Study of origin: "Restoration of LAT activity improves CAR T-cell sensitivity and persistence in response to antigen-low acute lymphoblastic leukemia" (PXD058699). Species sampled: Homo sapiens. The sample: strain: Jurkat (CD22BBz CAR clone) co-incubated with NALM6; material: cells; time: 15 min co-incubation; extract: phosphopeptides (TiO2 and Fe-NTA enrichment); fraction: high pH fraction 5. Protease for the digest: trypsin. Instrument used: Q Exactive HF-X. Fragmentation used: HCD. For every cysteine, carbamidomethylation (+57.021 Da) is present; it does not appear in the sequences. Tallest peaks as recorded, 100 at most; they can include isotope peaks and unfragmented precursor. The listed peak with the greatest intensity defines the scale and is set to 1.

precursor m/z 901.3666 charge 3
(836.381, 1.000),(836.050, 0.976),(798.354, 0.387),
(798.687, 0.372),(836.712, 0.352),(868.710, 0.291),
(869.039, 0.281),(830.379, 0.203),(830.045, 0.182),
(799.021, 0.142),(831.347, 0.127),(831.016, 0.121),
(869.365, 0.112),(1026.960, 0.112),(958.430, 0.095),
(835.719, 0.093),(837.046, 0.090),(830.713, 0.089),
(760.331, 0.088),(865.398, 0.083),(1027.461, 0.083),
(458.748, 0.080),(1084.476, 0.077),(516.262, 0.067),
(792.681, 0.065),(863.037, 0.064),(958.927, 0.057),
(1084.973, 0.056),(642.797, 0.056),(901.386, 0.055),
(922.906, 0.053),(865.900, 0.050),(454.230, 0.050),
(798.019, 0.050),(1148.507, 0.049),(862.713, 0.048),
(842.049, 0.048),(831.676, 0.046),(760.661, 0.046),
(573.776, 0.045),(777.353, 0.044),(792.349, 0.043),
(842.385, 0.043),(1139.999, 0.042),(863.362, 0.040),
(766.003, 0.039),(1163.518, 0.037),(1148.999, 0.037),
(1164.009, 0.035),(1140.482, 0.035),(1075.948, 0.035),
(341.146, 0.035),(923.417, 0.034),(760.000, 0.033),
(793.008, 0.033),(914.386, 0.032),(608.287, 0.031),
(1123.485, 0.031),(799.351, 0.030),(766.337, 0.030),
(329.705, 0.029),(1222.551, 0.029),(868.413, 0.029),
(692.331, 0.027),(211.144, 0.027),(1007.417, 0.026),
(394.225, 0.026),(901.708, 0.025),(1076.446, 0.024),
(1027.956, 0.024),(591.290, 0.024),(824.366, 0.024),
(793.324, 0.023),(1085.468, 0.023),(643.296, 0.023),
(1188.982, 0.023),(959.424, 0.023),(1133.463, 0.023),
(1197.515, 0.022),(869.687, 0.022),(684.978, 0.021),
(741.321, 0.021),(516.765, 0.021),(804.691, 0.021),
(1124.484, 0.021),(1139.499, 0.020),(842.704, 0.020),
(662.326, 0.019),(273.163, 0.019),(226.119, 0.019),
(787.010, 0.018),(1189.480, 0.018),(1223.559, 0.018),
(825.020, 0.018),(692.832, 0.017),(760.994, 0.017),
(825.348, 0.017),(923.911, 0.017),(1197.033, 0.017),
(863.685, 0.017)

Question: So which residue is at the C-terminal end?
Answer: Arginine, written R.

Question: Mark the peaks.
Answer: [(273.163, "y4++"), (329.705, "y5++ +L"), (394.225, "y6++ +E"), (458.748, "y7++ +E"), (516.262, "y8++ +D"), (573.776, "y9++ +D"), (211.144, "b2 +LP"), (454.230, "b4 +QD"), (591.290, "b5 +H"), (662.326, "b6 +A"), (777.353, "b7 +D"), (1123.485, "b10 +SCV"), (1222.551, "b11 +V"), (608.287, "y10-H3PO4++"), (741.321, "y12-H3PO4++"), (914.386, "y15-H3PO4++"), (1007.417, "y17-H3PO4++"), (1075.948, "y18-H3PO4++"), (1133.463, "y19-H3PO4++"), (760.331, "b7-NH3"), (868.710, "prec-H3PO4+++"), (341.146, "int PQD"), (516.765, "y8++ isotope"), (869.039, "prec-H3PO4+++ isotope"), (869.365, "prec-H3PO4+++ 2nd isotope"), (1076.446, "y18-H3PO4++ isotope"), (1124.484, "b10 isotope"), (1223.559, "b11 isotope")]

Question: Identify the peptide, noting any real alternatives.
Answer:
1) LPQDHADSCVVS[+79.9663]S[+79.9663]DDEELSR[+6.0201]DR[+6.0201], probability 99%

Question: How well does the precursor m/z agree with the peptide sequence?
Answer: The calculated m/z is 901.3662, so the error is +0.5 ppm.